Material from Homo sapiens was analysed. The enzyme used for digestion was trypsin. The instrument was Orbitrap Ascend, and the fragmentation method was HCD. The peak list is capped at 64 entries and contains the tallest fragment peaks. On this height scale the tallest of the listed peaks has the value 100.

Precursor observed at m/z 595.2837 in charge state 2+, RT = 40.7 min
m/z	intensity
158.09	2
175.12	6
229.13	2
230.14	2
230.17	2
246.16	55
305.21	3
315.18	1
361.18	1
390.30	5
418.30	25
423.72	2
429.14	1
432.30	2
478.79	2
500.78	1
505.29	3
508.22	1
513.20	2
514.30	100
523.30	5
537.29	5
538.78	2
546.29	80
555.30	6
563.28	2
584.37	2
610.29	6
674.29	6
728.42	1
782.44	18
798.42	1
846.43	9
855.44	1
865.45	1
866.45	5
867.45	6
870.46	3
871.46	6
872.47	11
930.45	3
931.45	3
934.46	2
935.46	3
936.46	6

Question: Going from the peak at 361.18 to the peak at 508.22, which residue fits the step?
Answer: Difference 147.04, in line with methionine (M) with oxidation (residue mass 147.04).

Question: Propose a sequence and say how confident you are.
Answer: [TMTpro]-LPS[Phospho]M[Oxidation]DAR (firm, 99%)

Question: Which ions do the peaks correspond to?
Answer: [(158.09, "y1-NH3"), (175.12, "y1"), (229.13, "y2-NH3"), (246.16, "y2"), (305.21, "whole tag"), (361.18, "y3"), (390.30, "a1"), (418.30, "b1"), (508.22, "y4"), (546.29, "parent-H3PO4++"), (563.28, "parent-CH4SO++"), (584.37, "b3-H3PO4"), (674.29, "y6-H3PO4"), (846.43, "b5-H3PO4")]

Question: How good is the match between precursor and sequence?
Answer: From the calculated m/z, 595.2840, an error of -0.5 ppm follows.

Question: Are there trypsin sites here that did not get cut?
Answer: Missed cleavages: none.

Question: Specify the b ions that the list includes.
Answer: b1.

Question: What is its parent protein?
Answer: Roundabout homolog 1 (ROBO1, Q9Y6N7), residues 1511 to 1517.